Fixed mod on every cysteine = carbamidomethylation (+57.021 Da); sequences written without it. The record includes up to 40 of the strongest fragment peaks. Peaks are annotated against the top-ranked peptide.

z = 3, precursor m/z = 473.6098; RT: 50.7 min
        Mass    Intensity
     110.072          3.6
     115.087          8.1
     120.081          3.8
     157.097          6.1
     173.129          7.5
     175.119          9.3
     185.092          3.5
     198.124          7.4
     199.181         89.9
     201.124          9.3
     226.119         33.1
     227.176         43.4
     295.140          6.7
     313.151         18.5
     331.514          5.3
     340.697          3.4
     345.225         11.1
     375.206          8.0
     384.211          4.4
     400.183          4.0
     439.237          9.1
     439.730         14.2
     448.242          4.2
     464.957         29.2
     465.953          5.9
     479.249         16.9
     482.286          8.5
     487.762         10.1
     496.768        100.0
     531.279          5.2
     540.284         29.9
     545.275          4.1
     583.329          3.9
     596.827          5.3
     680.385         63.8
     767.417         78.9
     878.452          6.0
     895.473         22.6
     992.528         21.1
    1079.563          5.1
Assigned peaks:
y(1)	175.119
y(3)	345.225
y(4)	482.286
y(5)	583.329
y(6)	680.385
y(6)++	340.697
y(7)	767.417
y(7)++	384.211
y(8)	895.473
y(8)++	448.242
y(9)	992.528
y(9)++	496.768
y(10)	1079.563
y(10)++	540.284
y(11)++	596.827
b(2)	227.176
y(7)-H2O++	375.206
y(8)-NH3	878.452
y(8)-H2O++	439.237
y(8)-NH3++	439.730
y(9)-H2O++	487.762
y(10)-H2O++	531.279
a(2)	199.181
SP-CO internal	157.097
LS-CO internal	173.129
SP internal	185.092
PQ-CO internal	198.124
LS internal	201.124
PQ internal	226.119
SPQ-H2O internal	295.140
SPQ internal	313.151
SPQS internal	400.183
immonium H	110.072
Peptide: LLLSPQSPTHGLR [0.99]
Modifications: none | Chemical formula: C63H107N19O18 | Theoretical neutral mass: 1417.8041 Da | Intensity explained: 90% | Taxon: Homo sapiens

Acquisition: Derived from Homo sapiens. Fragment ions were generated by HCD.